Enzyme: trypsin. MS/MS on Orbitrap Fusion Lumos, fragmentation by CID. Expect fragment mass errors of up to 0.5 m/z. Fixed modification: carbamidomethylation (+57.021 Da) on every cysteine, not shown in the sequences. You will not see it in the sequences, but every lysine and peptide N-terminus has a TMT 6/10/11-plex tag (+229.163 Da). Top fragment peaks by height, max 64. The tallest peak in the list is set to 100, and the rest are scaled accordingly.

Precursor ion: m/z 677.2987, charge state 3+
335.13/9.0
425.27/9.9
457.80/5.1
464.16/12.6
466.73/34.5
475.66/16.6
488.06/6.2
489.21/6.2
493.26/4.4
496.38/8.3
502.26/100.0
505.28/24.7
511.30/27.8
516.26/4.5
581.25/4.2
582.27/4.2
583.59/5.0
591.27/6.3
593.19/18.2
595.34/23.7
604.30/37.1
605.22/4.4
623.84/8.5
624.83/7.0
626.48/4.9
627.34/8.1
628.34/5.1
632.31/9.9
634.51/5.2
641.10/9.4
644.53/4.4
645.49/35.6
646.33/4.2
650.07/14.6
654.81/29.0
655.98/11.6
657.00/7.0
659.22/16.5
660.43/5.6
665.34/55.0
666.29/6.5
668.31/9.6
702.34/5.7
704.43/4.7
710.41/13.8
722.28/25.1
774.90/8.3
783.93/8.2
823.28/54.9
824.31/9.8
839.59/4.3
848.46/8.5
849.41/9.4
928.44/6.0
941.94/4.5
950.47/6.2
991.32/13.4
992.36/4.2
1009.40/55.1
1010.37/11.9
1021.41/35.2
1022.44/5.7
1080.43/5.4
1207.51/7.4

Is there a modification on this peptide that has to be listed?
Yes. Reportable: oxidation on M6.

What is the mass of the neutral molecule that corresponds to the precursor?
Neutral mass = 3 × (m/z − 1.00728) = 2028.874 Da.

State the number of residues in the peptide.
It contains 15 residues.

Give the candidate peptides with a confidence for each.
ASQEGM[+15.9949]TAWTEEECR
Certainty: 99%

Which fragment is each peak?
335.13 = y2, 464.16 = y3, 593.19 = y4, 722.28 = y5, 823.28 = y6, 1009.40 = y7, 505.28 = y7(2+), 1080.43 = y8, 591.27 = y9(2+), 516.26 = b3, 702.34 = b5, 849.41 = b6, 425.27 = b6(2+), 950.47 = b7, 475.66 = b7(2+), 1021.41 = b8, 511.30 = b8(2+), 1207.51 = b9, 604.30 = b9(2+), 654.81 = b10(2+), 783.93 = b12(2+), 848.46 = b13(2+), 928.44 = b14(2+), 991.32 = y7-18, 496.38 = y7-18(2+), 627.34 = b4-18, 466.73 = b7-18(2+), 502.26 = b8-18(2+), 595.34 = b9-18(2+), 710.41 = b11-18(2+), 774.90 = b12-18(2+), 645.49 = b4 or b10-18(2+), 824.31 = y6 13C, 1010.37 = y7 13C, 1022.44 = b8 13C